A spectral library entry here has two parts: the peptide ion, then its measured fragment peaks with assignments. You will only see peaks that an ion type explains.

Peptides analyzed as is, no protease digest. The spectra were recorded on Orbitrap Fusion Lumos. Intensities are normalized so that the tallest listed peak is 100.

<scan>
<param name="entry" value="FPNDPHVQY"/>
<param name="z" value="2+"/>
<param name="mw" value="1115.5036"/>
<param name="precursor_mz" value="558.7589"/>
<Mz>101.07 110.07 120.08 136.08 182.08 217.13 228.13 235.12 245.13 292.13 293.11 310.14 327.13 334.19 404.19 409.21 462.25 464.19 474.20 546.27 561.24 626.29 643.32 660.31 680.31 708.31 758.34 779.38 807.38 855.36 872.39 935.44 952.41 969.44 1116.51</Mz>
<rel_int>4 4 29 16 13 11 8 17 6 19 20 9 25 8 5 4 10 4 25 5 12 4 59 17 3 28 6 8 16 4 24 12 12 100 17</rel_int>
<ann>"immonium Q" "immonium H" "immonium F" "immonium Y" "y1" "a2" "VQ internal" "PH internal" "b2" "y2-18" "y2-17" "y2" "PND internal" "PHV internal" "b7^2" "y3" "PHVQ internal" "NDPH internal" "b4" "y4" "PNDPH internal" "y5-17" "y5" "PNDPHV internal" "a6" "b6" "y6" "a7" "b7" "y7-17" "y7" "b8" "y8-17" "y8" "precursor"</ann>
</scan>
Estimated confidence: firm

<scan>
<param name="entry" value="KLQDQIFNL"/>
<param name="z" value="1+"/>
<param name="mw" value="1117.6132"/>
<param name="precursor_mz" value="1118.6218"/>
<Mz>101.07 120.08 357.17 370.24 372.15 467.26 468.24 485.23 485.27 595.32 596.30 613.33 698.42 726.41 873.48</Mz>
<rel_int>12 18 56 34 68 41 29 54 98 35 41 46 100 55 51</rel_int>
<ann>"immonium Q" "immonium F" "LQD internal" "b3" "QDQ internal" "b4-18" "b4-17" "LQDQ internal" "b4" "b5-18" "b5-17" "b5" "a6" "b6" "b7"</ann>
</scan>
Estimated confidence: firm

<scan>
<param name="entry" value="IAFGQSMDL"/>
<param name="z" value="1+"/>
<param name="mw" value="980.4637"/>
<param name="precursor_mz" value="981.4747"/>
<Mz>120.08 247.13 273.12 333.15 389.22 404.19 420.18 489.28 500.25 517.28 575.25 586.30 593.26 604.31 632.27 650.28 717.34 718.32 735.35 779.34 780.32 797.35 833.35 850.37 868.38 963.46</Mz>
<rel_int>32 14 11 53 11 39 22 13 11 56 13 31 22 35 10 30 23 16 38 10 18 100 11 97 23 40</rel_int>
<ann>"immonium F" "y2" "GQS internal" "FGQ internal" "b4" "AFGQ internal" "FGQS internal" "a5" "b5-17" "b5" "y5-18" "b6-18" "y5" "b6" "y6-18" "y6" "b7-18" "b7-17" "b7" "y7-18" "y7-17" "y7" "b8-17" "b8" "y8" "precursor-18"</ann>
</scan>
Estimated confidence: firm

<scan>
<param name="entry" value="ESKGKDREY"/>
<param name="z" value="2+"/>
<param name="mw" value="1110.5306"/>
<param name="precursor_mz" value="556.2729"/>
<Mz>189.09 384.19 401.21 467.22 582.25 710.34 767.37 878.43 895.46 912.45 930.46 982.49 1111.53</Mz>
<rel_int>1 2 1 5 6 5 34 4 22 5 11 20 100</rel_int>
<ann>"a2" "y6^2" "b7^2" "y3" "y4" "y5" "y6" "y7-17" "y7" "b8-18" "b8" "y8" "precursor"</ann>
</scan>
Estimated confidence: firm

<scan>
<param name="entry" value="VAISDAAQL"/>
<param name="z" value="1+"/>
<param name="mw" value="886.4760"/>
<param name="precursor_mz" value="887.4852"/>
<Mz>171.11 200.10 242.15 258.11 260.16 271.14 274.10 284.20 313.19 316.15 331.20 345.14 371.23 386.16 387.19 402.23 468.24 486.25 517.26 529.30 539.28 557.29 586.28 587.26 600.33 604.29 610.32 628.33 717.38 728.39 738.37 739.36 756.39 869.47 870.45</Mz>
<rel_int>6 6 11 6 24 6 8 7 6 8 6 23 7 10 10 11 15 26 10 9 19 60 14 8 16 27 16 100 17 6 14 9 97 28 22</rel_int>
<ann>"b2" "AQ internal" "y2-18" "DAA internal" "y2" "AAQ internal" "SDA internal" "b3" "y3-18" "ISD internal" "y3" "SDAA internal" "b4" "DAAQ internal" "AISD internal" "y4" "b5-18" "b5" "y5" "a6" "b6-18" "b6" "y6-18" "y6-17" "a7" "y6" "b7-18" "b7" "y7" "a8" "b8-18" "b8-17" "b8" "precursor-18" "precursor-17"</ann>
</scan>
Estimated confidence: firm

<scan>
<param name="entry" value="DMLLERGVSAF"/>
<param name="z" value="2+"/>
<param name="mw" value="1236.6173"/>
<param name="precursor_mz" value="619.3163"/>
<Mz>120.08 131.08 159.08 166.09 219.08 237.12 243.13 247.07 360.16 636.34 765.39 815.41 878.47 886.48 914.47 983.50 991.55 1001.50 1044.55 1072.54</Mz>
<rel_int>28 8 10 50 54 16 7 55 19 8 54 12 96 35 45 10 100 51 14 62</rel_int>
<ann>"immonium F" "SA-28 internal" "SA internal" "y1" "a2" "y2" "LE internal" "b2" "b3" "y6" "y7" "b7" "y8" "a8" "b8" "b9-18" "y9" "b9" "a10" "b10"</ann>
</scan>
Estimated confidence: firm